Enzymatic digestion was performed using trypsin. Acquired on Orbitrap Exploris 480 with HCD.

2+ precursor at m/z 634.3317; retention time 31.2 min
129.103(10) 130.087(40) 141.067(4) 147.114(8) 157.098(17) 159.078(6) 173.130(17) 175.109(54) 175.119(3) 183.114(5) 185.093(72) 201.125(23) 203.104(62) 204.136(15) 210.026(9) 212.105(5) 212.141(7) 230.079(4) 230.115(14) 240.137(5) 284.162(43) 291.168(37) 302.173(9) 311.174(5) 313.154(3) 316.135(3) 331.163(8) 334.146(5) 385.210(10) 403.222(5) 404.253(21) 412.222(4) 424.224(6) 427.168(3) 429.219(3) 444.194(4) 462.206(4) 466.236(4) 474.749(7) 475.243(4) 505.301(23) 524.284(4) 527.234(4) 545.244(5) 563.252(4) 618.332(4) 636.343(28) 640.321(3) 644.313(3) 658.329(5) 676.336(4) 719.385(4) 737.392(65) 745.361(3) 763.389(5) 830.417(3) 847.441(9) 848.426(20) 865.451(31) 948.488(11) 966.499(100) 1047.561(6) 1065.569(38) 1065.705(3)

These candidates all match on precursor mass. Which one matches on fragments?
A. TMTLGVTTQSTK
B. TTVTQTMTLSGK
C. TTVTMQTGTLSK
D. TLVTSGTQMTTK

B = TTVTQTMTLSGK.

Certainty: 0.99
Peak identities: 129.10 -> y1-18; 130.09 -> y1-17; 147.11 -> y1; 173.13 -> internal TV-28; 175.11 -> a2; 183.11 -> internal TV-18; 185.09 -> b2-18; 201.13 -> internal TV; 203.10 -> b2; 204.14 -> y2; 212.11 -> internal TQ-18; 230.12 -> internal TQ; 284.16 -> b3-18; 291.17 -> y3; 302.17 -> b3; 313.15 -> internal TQT-18; 316.14 -> internal TMT-18; 331.16 -> internal TQT; 334.15 -> internal TMT; 385.21 -> b4-18; 403.22 -> b4; 404.25 -> y4; 424.22 -> y8-18(2+); 462.21 -> internal TQTM; 474.75 -> y9-18(2+); 475.24 -> y9-17(2+); 505.30 -> y5; 524.28 -> y10-18(2+); 618.33 -> y6-18; 636.34 -> y6; 719.39 -> y7-18; 737.39 -> y7; 745.36 -> b7-18; 847.44 -> y8-18; 848.43 -> y8-17; 865.45 -> y8; 948.49 -> y9-18; 966.50 -> y9; 1047.56 -> y10-18; 1065.57 -> y10